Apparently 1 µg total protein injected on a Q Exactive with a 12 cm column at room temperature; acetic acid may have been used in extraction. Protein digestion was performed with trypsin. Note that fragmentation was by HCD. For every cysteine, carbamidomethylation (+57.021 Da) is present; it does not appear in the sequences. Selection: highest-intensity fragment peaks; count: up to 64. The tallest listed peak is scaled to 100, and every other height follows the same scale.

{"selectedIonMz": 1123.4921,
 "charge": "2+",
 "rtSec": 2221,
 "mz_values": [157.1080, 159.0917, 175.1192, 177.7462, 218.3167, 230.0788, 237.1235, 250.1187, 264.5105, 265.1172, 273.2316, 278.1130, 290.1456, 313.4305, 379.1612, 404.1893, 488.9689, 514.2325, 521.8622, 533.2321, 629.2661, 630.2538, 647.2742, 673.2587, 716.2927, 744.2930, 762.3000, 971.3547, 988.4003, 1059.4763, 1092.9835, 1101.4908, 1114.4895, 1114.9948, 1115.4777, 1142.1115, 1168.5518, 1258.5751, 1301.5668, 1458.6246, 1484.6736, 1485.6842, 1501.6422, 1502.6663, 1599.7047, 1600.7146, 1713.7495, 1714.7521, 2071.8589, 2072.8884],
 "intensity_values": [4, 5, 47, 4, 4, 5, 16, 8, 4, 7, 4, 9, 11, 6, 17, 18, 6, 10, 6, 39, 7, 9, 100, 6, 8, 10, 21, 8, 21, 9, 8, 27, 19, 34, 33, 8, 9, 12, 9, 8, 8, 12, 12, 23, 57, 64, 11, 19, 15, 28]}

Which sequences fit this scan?
TYNYWTVSSRPEN[+0.9840]NENDR, 0.98

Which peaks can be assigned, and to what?
157.1080 y1-H2O, 159.0917 W immonium, 175.1192 y1, 230.0788 internal-N[+0.9840]N, 237.1235 a2, 250.1187 internal-YN-CO, 265.1172 b2, 278.1130 internal-YN, 290.1456 y2, 379.1612 b3, 404.1893 y3, 533.2321 y4, 629.2661 y5-H2O, 630.2538 y5-NH3, 647.2742 y5, 744.2930 y6-H2O, 762.3000 y6, 988.4003 y8, 1114.4895 precursor-H2O 2+, 1114.9948 precursor-H2O 2+ M+1, 1258.5751 b10, 1484.6736 b12, 1485.6842 b12 M+1, 1501.6422 y13-NH3, 1599.7047 b13, 1600.7146 b13 M+1, 1713.7495 b14, 1714.7521 b14 M+1, 2071.8589 b17

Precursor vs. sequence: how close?
The m/z calculates to 1123.4909, so the error is +1.1 ppm.

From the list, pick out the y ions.
y1, y2, y3, y4, y5, y6 and y8.

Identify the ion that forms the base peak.
Identity of m/z 647.2742: y5 - the last 5 residues (NENDR), charge 1+.